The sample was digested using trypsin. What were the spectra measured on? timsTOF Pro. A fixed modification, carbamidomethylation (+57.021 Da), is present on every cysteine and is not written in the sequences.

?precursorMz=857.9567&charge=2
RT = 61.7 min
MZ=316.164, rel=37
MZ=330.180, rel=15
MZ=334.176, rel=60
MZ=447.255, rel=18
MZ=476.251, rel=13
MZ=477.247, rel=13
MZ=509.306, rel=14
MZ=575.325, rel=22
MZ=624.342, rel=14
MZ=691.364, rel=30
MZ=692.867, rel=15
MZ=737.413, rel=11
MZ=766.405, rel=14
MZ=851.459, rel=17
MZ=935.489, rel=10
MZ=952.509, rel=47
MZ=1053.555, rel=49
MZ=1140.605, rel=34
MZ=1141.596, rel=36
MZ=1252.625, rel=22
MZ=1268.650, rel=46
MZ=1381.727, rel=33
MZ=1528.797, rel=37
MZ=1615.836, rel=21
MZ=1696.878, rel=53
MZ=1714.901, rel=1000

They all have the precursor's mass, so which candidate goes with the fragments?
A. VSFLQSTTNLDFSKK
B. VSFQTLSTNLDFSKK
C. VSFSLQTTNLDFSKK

It is A, VSFLQSTTNLDFSKK. The b and y ions that match come to 15 for A, 10 for B and 11 for C.

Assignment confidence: high
Ion assignments:
b3-H2O: 316.164
b3: 334.176
b4: 447.255
int. SFLQ: 476.251
y4: 509.306
b5: 575.325
y5: 624.342
y12++: 691.364
y6: 737.413
y7: 851.459
y8-NH3: 935.489
y8: 952.509
y9: 1053.555
y10: 1140.605
y11: 1268.650
y12: 1381.727
y13: 1528.797
y14: 1615.836
parent: 1714.901